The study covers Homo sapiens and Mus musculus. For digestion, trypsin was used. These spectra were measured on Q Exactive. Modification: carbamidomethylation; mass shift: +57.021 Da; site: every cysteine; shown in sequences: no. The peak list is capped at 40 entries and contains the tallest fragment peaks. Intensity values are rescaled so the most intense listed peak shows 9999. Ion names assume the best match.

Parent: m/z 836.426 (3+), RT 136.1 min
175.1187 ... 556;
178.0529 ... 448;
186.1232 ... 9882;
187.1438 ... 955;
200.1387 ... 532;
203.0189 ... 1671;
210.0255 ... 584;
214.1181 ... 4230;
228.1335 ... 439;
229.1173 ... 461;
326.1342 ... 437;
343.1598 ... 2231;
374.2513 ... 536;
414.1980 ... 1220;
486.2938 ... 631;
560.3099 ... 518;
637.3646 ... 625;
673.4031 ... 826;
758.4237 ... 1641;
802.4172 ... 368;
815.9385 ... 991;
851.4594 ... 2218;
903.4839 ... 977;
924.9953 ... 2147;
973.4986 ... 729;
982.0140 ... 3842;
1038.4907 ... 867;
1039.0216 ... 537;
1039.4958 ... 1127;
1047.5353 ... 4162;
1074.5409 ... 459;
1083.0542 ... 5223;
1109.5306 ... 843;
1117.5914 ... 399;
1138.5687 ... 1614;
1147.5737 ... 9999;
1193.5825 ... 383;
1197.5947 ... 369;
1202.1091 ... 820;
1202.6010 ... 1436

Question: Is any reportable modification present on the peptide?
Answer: No, there is none to report.

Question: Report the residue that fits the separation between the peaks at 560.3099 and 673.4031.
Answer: Difference 113.0932, in line with leucine or isoleucine (L/I) (residue mass 113.0841).

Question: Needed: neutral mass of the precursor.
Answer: The expression (m/z − 1.00728) × 3 evaluates to 2506.256 Da.

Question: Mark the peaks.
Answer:
ion	m/z
y1	175.1187
y3	374.2513
y5	560.3099
y6	673.4031
y8	903.4839
y11^2	637.3646
y13^2	758.4237
y14^2	815.9385
y15^2	851.4594
y16^2	924.9953
y17^2	982.0140
y18^2	1047.5353
y19^2	1083.0542
y20^2	1147.5737
b2	214.1181
b3	343.1598
b4	414.1980
y17-17^2	973.4986
y18-17^2	1039.0216
y19-17^2	1074.5409
y20-18^2	1138.5687
b3-17	326.1342
a2	186.1232
internal KA	200.1387
internal VE	229.1173

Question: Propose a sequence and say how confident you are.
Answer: NVEAMNFADIERTITELGEKAR, 99%